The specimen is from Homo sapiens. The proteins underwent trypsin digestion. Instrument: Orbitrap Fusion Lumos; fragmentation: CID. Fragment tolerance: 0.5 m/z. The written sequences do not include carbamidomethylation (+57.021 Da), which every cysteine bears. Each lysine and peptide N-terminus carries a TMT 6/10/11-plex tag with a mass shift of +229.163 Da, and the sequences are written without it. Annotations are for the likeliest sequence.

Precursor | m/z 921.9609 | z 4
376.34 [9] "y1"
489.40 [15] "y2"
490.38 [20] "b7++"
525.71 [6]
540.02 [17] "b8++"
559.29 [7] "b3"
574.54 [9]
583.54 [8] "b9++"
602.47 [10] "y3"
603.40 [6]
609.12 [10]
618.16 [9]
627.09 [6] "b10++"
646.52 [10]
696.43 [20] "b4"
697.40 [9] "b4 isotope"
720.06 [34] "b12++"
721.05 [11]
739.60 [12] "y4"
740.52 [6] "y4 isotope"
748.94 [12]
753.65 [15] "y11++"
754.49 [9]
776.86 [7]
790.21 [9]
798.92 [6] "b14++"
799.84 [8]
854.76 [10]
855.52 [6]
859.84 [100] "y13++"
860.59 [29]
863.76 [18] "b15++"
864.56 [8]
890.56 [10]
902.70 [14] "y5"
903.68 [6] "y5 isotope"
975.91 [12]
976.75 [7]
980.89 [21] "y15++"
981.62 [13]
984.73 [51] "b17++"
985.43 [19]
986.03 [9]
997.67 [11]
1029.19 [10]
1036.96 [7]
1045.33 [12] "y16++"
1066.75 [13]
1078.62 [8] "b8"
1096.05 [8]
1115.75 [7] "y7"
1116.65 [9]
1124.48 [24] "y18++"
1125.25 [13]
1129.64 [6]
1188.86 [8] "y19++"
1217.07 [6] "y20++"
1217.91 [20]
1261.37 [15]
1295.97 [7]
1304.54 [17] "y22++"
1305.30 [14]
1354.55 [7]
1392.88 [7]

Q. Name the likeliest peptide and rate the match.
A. EAEHGPEVSSGEGTENQPDFTAANVYHLLK
Confidence in the match: 99%